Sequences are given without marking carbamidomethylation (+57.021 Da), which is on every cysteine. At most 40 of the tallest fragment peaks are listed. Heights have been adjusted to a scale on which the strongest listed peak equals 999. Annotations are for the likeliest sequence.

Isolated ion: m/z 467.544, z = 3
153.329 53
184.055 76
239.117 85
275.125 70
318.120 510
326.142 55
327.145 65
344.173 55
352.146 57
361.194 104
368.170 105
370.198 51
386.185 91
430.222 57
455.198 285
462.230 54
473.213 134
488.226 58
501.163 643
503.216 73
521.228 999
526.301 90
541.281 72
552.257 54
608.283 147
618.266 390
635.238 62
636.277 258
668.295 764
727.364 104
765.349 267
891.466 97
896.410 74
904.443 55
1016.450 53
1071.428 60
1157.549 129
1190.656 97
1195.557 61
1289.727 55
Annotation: y2 = 361.19, y3 = 521.23, y4 = 668.30, y5 = 765.35, b3 = 386.19, b4 = 473.21, b5 = 636.28, y2-NH3 = 344.17, y3-H2O = 503.22, y4-NH3(2+) = 326.14, b3-H2O = 368.17, b5-H2O = 618.27, a5 = 608.28
Possible identities:
* FTHSYPFCWR (99%)
Calculated monoisotopic mass: 1399.6132 Da; Explained intensity: 52%

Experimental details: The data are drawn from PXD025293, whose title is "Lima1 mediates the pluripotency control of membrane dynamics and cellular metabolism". The sample was prepared from Mus musculus. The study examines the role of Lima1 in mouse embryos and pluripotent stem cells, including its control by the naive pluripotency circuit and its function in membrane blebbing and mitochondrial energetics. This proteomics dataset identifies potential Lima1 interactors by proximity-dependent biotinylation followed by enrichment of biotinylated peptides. Recorded for this sample: treatment: proximity-dependent biotinylation of Lima1 interactors; extract: anti-biotin antibody enrichment of biotinylated peptides. The digestion used trypsin. The experiment used timsTOF Pro as its mass spectrometer. Processing: isotope clusters collapsed and converted to charge 1; other peaks left as measured.